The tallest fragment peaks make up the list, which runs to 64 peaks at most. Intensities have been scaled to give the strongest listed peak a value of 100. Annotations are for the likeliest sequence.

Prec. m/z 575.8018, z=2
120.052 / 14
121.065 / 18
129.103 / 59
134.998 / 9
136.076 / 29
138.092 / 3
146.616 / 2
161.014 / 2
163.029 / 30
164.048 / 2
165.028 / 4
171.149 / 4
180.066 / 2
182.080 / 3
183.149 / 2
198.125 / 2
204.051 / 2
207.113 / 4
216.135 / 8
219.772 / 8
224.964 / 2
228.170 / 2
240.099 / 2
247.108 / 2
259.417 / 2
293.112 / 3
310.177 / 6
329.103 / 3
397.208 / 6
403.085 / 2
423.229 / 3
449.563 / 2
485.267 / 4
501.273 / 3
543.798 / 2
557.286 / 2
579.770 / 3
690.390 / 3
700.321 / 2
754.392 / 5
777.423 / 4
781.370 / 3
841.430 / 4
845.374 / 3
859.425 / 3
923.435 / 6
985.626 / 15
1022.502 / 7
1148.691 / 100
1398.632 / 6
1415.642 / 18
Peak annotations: 182.08 = y1, 310.18 = y2, 397.21 = y3, 923.44 = y7, 1022.50 = y8, 228.17 = b2, 754.39 = b6, 841.43 = b7, 485.27 = b8++, 690.39 = b6-CH4SO, 777.42 = b7-CH4SO, 136.08 = imm(Y)
ID: KVM[+15.9949]EIHSKY (prob. 99%)
PTMs: oxidation on M3
Molecular formula: C51H83N13O15S
Error: +3.3 ppm
Intensity explained: 18%
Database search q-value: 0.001
Neutral mass: 1149.589 Da

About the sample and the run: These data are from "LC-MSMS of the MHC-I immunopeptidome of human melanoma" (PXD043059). Organism(s): Homo sapiens. Recorded for this sample: extract: MHC class I immunoprecipitated peptides. Digestion protocol: none (no protease). Measurements were performed with orbitrap as the instrument.